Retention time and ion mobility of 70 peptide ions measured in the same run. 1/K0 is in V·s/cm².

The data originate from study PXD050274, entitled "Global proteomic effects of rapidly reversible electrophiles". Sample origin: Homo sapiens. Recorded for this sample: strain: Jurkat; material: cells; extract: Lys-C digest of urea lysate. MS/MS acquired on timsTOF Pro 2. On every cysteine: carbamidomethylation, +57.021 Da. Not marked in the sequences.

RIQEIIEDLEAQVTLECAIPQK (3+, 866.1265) RT 47.5 min; 1/K0 = 1.071
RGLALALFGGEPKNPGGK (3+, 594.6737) RT 31.9 min; 1/K0 = 0.920
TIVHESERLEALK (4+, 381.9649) RT 23.4 min; 1/K0 = 0.735
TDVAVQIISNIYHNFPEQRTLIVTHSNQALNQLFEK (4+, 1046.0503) RT 49.6 min; 1/K0 = 1.043
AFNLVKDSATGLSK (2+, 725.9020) RT 28.2 min; 1/K0 = 1.018
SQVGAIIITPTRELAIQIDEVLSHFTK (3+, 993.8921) RT 56.4 min; 1/K0 = 1.187
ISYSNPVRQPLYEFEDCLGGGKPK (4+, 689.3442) RT 35.7 min; 1/K0 = 0.905
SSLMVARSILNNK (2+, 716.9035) RT 29.9 min; 1/K0 = 1.023
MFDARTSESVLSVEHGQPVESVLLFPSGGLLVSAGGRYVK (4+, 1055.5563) RT 44.5 min; 1/K0 = 1.239
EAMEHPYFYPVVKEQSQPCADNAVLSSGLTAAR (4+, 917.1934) RT 35.8 min; 1/K0 = 1.082
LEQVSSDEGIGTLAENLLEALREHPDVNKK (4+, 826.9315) RT 47.3 min; 1/K0 = 1.019
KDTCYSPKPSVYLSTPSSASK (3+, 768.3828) RT 24.6 min; 1/K0 = 0.931
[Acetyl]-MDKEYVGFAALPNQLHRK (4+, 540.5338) RT 34.0 min; 1/K0 = 0.800
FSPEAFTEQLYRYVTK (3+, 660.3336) RT 46.9 min; 1/K0 = 0.856
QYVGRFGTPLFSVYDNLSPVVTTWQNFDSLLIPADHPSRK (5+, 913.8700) RT 53.2 min; 1/K0 = 1.039
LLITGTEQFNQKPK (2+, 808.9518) RT 27.8 min; 1/K0 = 1.115
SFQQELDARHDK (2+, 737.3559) RT 19.8 min; 1/K0 = 1.008
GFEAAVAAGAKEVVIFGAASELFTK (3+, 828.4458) RT 51.4 min; 1/K0 = 1.072
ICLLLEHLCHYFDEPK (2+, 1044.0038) RT 40.8 min; 1/K0 = 1.263
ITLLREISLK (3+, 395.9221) RT 34.4 min; 1/K0 = 0.726
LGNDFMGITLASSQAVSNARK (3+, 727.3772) RT 37.0 min; 1/K0 = 1.004
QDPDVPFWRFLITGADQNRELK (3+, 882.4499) RT 45.0 min; 1/K0 = 1.067
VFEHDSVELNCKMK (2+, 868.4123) RT 23.5 min; 1/K0 = 1.095
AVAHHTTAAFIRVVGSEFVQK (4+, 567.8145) RT 31.1 min; 1/K0 = 0.866
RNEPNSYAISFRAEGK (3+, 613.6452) RT 24.0 min; 1/K0 = 0.872
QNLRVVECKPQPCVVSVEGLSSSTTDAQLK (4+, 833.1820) RT 31.4 min; 1/K0 = 1.047
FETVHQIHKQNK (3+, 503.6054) RT 13.5 min; 1/K0 = 0.747
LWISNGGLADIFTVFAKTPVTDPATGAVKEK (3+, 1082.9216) RT 50.5 min; 1/K0 = 1.225
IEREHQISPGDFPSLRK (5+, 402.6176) RT 25.5 min; 1/K0 = 0.712
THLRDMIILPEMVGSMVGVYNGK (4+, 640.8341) RT 45.4 min; 1/K0 = 0.927
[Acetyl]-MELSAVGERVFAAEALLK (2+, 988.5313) RT 52.8 min; 1/K0 = 1.246
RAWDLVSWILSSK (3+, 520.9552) RT 50.0 min; 1/K0 = 0.776
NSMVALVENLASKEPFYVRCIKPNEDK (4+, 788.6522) RT 43.0 min; 1/K0 = 0.962
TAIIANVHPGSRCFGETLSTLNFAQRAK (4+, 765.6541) RT 34.2 min; 1/K0 = 1.001
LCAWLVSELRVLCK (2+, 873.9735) RT 44.2 min; 1/K0 = 1.120
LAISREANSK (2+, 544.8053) RT 16.1 min; 1/K0 = 0.852
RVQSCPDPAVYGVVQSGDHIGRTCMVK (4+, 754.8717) RT 28.2 min; 1/K0 = 0.969
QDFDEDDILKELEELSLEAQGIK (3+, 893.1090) RT 54.7 min; 1/K0 = 1.036
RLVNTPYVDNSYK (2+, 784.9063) RT 25.0 min; 1/K0 = 0.993
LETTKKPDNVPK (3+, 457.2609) RT 14.4 min; 1/K0 = 0.745
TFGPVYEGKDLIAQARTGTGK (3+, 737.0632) RT 31.1 min; 1/K0 = 0.977
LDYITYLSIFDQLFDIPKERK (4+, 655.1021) RT 55.1 min; 1/K0 = 0.859
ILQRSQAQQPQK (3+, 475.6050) RT 13.7 min; 1/K0 = 0.730
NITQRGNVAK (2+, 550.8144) RT 12.9 min; 1/K0 = 0.826
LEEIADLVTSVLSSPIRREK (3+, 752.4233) RT 46.7 min; 1/K0 = 0.922
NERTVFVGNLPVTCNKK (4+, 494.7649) RT 26.7 min; 1/K0 = 0.814
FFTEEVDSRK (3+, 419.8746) RT 23.7 min; 1/K0 = 0.708
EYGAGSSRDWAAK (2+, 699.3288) RT 20.1 min; 1/K0 = 0.944
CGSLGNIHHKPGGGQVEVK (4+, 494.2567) RT 16.9 min; 1/K0 = 0.792
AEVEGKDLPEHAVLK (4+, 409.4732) RT 23.1 min; 1/K0 = 0.733
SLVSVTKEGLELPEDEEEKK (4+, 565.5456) RT 31.1 min; 1/K0 = 0.837
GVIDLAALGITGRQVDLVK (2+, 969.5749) RT 42.7 min; 1/K0 = 1.245
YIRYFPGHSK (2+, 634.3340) RT 20.6 min; 1/K0 = 0.913
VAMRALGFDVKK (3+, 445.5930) RT 26.3 min; 1/K0 = 0.737
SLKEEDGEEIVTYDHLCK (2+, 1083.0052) RT 27.4 min; 1/K0 = 1.170
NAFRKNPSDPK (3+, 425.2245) RT 12.2 min; 1/K0 = 0.722
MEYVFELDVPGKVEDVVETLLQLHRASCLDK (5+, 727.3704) RT 55.8 min; 1/K0 = 0.908
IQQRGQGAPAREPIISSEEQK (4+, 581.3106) RT 19.6 min; 1/K0 = 0.882
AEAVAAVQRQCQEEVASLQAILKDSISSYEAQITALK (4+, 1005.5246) RT 53.2 min; 1/K0 = 1.149
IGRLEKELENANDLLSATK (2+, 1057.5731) RT 34.3 min; 1/K0 = 1.220
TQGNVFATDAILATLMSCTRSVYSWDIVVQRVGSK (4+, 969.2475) RT 54.7 min; 1/K0 = 1.118
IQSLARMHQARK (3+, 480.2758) RT 14.3 min; 1/K0 = 0.716
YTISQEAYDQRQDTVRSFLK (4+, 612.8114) RT 31.1 min; 1/K0 = 0.856
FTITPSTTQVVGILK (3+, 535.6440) RT 40.5 min; 1/K0 = 0.752
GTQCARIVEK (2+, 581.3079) RT 14.8 min; 1/K0 = 0.858
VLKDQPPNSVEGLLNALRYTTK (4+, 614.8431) RT 41.3 min; 1/K0 = 0.858
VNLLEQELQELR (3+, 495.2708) RT 38.2 min; 1/K0 = 0.733
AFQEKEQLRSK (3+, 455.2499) RT 15.1 min; 1/K0 = 0.713
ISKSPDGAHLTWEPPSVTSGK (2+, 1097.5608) RT 28.2 min; 1/K0 = 1.165
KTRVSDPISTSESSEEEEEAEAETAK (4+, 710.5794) RT 23.9 min; 1/K0 = 0.906